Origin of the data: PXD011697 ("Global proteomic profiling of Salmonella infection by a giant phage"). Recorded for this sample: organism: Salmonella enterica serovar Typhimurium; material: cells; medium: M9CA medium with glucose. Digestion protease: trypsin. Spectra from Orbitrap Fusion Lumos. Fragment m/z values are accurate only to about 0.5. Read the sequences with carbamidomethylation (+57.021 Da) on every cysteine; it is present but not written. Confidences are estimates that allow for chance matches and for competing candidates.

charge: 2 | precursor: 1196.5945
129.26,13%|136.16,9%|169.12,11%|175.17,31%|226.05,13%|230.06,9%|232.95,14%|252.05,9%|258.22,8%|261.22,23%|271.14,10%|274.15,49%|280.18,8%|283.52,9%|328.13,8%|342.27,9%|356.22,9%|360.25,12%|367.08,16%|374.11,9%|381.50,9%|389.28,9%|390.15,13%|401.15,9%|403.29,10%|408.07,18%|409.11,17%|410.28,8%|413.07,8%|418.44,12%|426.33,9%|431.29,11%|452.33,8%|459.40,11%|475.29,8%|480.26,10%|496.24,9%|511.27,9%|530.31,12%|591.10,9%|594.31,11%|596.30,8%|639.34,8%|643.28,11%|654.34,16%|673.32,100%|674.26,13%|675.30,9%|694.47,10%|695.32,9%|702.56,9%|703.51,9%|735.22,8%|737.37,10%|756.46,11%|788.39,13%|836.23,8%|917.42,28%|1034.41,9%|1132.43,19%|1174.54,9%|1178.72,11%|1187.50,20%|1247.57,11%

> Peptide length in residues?
A total of 20 residues.

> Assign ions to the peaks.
[(175.17, "y(1) +R"), (274.15, "y(2) +V"), (403.29, "y(3) +E"), (673.32, "y(6) +GNV"), (788.39, "y(7) +D"), (917.42, "y(8) +E"), (261.22, "b(2) +YP"), (360.25, "b(3) +V"), (459.40, "b(4) +V"), (530.31, "b(5) +A"), (643.28, "b(6) +L"), (756.46, "b(7) +I"), (342.27, "b(3)-H2O"), (431.29, "a(4)"), (1187.50, "precursor-H2O 2+"), (674.26, "y(6) isotope")]

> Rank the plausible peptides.
1. YPVVALITEW[Dioxidation]RDEDGNVEVR [0.85]